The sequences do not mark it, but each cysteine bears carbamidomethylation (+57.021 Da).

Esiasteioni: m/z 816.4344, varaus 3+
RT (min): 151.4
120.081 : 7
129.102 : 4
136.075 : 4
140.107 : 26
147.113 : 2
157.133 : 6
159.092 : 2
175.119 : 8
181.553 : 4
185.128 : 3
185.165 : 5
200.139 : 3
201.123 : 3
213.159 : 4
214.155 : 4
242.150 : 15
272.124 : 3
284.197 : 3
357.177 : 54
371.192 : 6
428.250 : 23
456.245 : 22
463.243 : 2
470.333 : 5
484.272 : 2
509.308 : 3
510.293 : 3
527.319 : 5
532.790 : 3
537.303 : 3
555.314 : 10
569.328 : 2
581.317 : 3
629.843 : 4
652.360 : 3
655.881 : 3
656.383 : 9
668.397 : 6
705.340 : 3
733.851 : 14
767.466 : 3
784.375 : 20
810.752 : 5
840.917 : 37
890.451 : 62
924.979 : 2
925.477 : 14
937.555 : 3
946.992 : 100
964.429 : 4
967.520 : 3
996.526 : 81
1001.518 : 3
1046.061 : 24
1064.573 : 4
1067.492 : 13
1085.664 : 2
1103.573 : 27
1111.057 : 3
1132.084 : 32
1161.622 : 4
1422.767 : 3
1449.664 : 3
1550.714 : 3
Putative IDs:
  K(+56.03)GDVVIVLTGWRPGSGFTNTMR (confidence 90%)
Mods: propionylation on K1
Elemental formula: C109H175N31O31S
Calculated monoisotopic mass: 2446.2791 Da
Explained intensity: 82%
Bonds covered: 12 of 21
Precursor neutral mass: 2446.281 Da
Peak labels: y17(2+) 946.992 | y18(2+) 996.526 | y16(2+) 890.451 | b3 357.177 | y15(2+) 840.917 | y21(2+) 1132.084 | y20(2+) 1103.573 | y19(2+) 1046.061 | a4 428.250 | b4 456.245 | y14(2+) 784.375 | b2 242.150 | y13(2+) 733.851 | y10 1067.492 | b5 555.314 | y1 175.119 | immonium F 120.081 | a1 157.133 | b6 668.397 | GDVV internal 371.192 | a5 527.319 | VI-28 internal 185.165 | prec-17(3+) 810.752 | VI internal 213.159 | a2 214.155 | b5-18 537.303 | b7 767.466 | y13-17 1449.664 | GDV internal 272.124 | y14-17 1550.714 | y12(2+) 705.340 | immonium W 159.092

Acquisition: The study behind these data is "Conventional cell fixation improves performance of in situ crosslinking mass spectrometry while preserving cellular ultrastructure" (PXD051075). Species in the dataset: Escherichia coli and Homo sapiens. Sample conditions: strain: A549; material: cells; treatment: no fixation; dose: 1 mM labeling reagent; time: 30 min labeling; medium: Ham's F-12K with 10% FBS. Cleavage enzyme: trypsin. MS/MS on Orbitrap Eclipse, fragmentation by HCD.